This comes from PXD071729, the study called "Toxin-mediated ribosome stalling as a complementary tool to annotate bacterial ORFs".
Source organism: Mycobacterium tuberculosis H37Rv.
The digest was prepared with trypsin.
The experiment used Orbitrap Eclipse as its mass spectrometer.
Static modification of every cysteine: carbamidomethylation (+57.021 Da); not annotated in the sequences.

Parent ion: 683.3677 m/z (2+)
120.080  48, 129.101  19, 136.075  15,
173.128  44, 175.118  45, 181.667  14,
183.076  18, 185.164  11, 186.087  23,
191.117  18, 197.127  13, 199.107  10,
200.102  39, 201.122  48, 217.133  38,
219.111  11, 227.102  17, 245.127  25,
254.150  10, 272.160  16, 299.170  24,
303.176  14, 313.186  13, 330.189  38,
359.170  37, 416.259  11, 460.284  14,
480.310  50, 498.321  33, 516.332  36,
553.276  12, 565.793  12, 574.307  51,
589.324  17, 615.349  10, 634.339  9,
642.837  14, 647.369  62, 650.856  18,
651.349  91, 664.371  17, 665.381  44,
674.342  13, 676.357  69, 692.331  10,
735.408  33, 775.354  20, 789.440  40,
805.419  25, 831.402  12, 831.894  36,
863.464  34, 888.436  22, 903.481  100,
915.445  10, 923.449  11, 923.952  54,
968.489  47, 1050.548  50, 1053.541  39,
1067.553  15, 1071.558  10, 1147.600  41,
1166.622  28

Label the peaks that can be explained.
- 175.118: y1
- 460.284: y4
- 589.324: y5
- 676.357: y6
- 789.440: y7
- 903.481: y8
- 1050.548: y9
- 1147.600: y10
- 574.307: y10++
- 219.111: b2
- 565.793: y10-NH3++
- 191.117: a2
- 359.170: int(PFN)
- 120.080: immonium F

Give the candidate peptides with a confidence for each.
FAPFNLSETAIR (confidence 90%)